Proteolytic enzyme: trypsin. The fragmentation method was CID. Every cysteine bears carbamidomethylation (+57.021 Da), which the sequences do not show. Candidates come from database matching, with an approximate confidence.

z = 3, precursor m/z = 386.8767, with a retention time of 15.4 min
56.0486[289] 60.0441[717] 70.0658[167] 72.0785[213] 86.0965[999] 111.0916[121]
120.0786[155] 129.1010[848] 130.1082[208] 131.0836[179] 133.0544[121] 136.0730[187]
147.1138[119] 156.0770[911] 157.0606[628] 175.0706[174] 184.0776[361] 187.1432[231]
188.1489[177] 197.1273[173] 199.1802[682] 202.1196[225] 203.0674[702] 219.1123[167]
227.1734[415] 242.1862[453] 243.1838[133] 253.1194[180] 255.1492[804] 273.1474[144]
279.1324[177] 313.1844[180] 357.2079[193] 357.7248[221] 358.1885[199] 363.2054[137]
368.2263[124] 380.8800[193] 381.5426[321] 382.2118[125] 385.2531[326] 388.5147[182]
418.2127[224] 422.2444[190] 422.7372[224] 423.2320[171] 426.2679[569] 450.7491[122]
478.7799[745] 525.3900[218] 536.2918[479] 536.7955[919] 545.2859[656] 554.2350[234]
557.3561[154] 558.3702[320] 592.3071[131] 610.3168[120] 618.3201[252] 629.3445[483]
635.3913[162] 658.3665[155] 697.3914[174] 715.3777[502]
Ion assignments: {"60.0441": "a1", "70.0658": "Imm-P", "72.0785": "Imm-V", "86.0965": "Imm-L/I", "136.0730": "Imm-Y", "156.0770": "y1", "175.0706": "a2", "203.0674": "b2", "255.1492": "y2", "358.1885": "y6++", "380.8800": "precursor-H2O+++", "418.2127": "y3", "422.2444": "y7++", "478.7799": "y8++", "536.2918": "y9++", "610.3168": "b6-H2O", "618.3201": "y5", "715.3777": "y6"}
Proposed sequence: SDLKPSLYVH [99%]
Elemental formula: C53H83N13O16
Precursor mass error: +0.2 ppm
Intensity explained: 38%
Bond coverage: 8 of 9
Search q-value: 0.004
Termini: one end was not made by the enzyme